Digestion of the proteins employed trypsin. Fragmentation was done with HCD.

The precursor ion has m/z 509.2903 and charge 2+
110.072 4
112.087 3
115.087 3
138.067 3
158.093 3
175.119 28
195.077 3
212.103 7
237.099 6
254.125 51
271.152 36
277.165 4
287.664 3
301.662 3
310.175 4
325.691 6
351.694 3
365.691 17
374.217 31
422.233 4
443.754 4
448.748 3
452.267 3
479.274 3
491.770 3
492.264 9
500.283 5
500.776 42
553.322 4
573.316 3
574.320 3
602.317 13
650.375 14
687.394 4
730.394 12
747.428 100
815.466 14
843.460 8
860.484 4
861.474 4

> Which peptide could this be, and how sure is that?
- NRPPHQIR (confidence 0.99)

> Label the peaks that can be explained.
110.07 is imm(H), 112.09 is imm(R-NH3), 158.09 is y1-NH3, 175.12 is y1, 254.13 is b2-NH3, 271.15 is b2, 277.17 is y4++, 301.66 is b5++, 325.69 is y5++, 365.69 is b6++, 374.22 is y6++, 422.23 is b7++, 443.75 is y7-NH3++, 452.27 is y7++, 500.28 is prec-H2O++, 500.78 is prec-NH3++, 553.32 is y4, 573.32 is int. PPHQI, 574.32 is a5, 602.32 is b5, 650.38 is y5, 747.43 is y6, 815.47 is a7, 843.46 is b7

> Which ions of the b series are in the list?
b2, b5, b6 and b7.

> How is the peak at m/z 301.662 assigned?
m/z 301.662 is identified as b5++, representing the first 5 residues (NRPPH), charge 2+.